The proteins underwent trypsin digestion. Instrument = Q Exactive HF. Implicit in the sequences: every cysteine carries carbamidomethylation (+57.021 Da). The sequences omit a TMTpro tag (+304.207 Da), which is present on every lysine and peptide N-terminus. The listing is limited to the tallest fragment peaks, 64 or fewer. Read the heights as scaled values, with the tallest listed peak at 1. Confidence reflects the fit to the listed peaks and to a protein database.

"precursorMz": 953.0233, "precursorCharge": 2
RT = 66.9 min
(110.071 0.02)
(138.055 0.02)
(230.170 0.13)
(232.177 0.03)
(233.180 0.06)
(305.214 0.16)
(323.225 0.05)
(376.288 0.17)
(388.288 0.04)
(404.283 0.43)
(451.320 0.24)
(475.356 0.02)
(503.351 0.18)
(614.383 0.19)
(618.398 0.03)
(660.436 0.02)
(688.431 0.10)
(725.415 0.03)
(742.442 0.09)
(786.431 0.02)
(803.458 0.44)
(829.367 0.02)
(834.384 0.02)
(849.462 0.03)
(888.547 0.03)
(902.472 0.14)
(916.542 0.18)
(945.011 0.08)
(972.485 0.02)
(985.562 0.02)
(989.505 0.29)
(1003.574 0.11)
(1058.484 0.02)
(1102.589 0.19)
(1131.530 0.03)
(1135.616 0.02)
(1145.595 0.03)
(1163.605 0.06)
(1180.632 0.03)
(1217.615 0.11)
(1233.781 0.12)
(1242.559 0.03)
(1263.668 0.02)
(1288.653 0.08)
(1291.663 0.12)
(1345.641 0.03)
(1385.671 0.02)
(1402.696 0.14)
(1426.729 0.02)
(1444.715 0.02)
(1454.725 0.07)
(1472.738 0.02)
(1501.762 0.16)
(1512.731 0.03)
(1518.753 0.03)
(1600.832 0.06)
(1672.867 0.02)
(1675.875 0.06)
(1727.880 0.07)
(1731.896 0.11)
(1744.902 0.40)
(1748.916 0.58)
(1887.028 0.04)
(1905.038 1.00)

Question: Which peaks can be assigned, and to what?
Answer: {"451.320": "y1", "614.383": "y2", "742.442": "y3", "902.472": "y4", "989.505": "y5", "1102.589": "y6", "1217.615": "y7", "1288.653": "y8", "1402.696": "y9", "1501.762": "y10", "404.283": "b1", "503.351": "b2", "688.431": "b4", "803.458": "b5", "916.542": "b6", "1003.574": "b7", "1163.605": "b8", "1291.663": "b9", "1454.725": "b10", "725.415": "y3-NH3", "972.485": "y5-NH3", "1385.671": "y9-NH3", "786.431": "b5-NH3", "985.562": "b7-H2O", "1145.595": "b8-H2O", "376.288": "a1", "475.356": "a2", "660.436": "a4", "888.547": "a6", "1135.616": "a8", "1263.668": "a9", "1426.729": "a10", "1905.038": "parent", "305.214": "cleaved tag"}

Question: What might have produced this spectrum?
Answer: VVNADISCQYK [99%]

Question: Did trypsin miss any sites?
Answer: None present.